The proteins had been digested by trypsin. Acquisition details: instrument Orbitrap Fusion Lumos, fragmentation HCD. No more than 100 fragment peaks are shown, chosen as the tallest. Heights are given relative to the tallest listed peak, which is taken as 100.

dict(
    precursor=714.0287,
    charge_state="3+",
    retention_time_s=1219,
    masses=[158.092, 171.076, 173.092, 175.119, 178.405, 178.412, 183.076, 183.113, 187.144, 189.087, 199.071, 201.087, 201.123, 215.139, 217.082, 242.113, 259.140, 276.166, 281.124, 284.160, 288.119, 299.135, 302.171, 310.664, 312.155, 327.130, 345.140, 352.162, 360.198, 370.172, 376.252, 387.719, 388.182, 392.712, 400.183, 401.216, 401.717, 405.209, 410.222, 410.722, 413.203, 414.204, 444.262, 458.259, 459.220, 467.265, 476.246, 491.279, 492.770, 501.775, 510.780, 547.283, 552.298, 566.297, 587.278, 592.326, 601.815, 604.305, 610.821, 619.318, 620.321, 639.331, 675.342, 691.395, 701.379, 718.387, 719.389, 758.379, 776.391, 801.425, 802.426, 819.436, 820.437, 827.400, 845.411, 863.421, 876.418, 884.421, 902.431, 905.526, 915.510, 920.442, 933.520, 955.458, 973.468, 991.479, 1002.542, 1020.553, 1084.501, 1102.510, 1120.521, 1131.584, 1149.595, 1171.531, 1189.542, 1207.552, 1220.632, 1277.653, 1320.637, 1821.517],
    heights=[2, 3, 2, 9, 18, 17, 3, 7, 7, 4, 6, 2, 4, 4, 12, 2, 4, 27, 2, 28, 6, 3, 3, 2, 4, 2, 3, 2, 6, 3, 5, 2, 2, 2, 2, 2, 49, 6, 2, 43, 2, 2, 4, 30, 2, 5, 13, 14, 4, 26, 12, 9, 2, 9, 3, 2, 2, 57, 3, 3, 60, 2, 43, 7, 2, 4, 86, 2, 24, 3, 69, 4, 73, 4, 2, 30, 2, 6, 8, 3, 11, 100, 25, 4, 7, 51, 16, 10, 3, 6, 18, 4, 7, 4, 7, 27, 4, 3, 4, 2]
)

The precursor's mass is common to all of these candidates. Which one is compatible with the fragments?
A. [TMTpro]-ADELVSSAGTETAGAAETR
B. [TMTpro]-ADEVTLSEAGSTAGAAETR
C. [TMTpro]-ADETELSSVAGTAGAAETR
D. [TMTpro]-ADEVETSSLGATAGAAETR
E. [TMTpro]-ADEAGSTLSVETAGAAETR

(B)

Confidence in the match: 99%
Identified fragments: {"y1-NH3": 158.092, "int(ST-H2O)": 171.076, "int(TA)": 173.092, "y1": 175.119, "int(EA-H2O)": 183.076, "int(VT-H2O)": 183.113, "int(TL-CO)": 187.144, "int(ST)": 189.087, "int(SE-H2O)": 199.071, "int(EA)": 201.087, "int(VT)": 201.123, "int(TL)": 215.139, "int(SE)": 217.082, "y2-NH3": 259.140, "y2": 276.166, "int(TLS-H2O)": 284.160, "int(SEA)": 288.119, "int(TLS)": 302.171, "int(SEAG)": 345.140, "b1": 376.252, "y3-NH3": 388.182, "y3": 405.209, "y4-NH3": 459.220, "y4": 476.246, "b2": 491.279, "y5": 547.283, "y6-NH3": 587.278, "a3": 592.326, "y6": 604.305, "b3": 620.321, "y7": 675.342, "a4": 691.395, "b4-H2O": 701.379, "b4": 719.389, "y8-H2O": 758.379, "y8": 776.391, "b5-H2O": 802.426, "b5": 820.437, "y9-H2O": 845.411, "y9": 863.421, "y10-H2O": 902.431, "a6": 905.526, "b6-H2O": 915.510, "y10": 920.442, "b6": 933.520, "y11-H2O": 973.468, "y11": 991.479, "b7-H2O": 1002.542, "b7": 1020.553, "y12-H2O": 1102.510, "y12": 1120.521, "b8-H2O": 1131.584, "b8": 1149.595, "y13-H2O": 1189.542, "y13": 1207.552, "b9": 1220.632, "b10": 1277.653, "y14": 1320.637}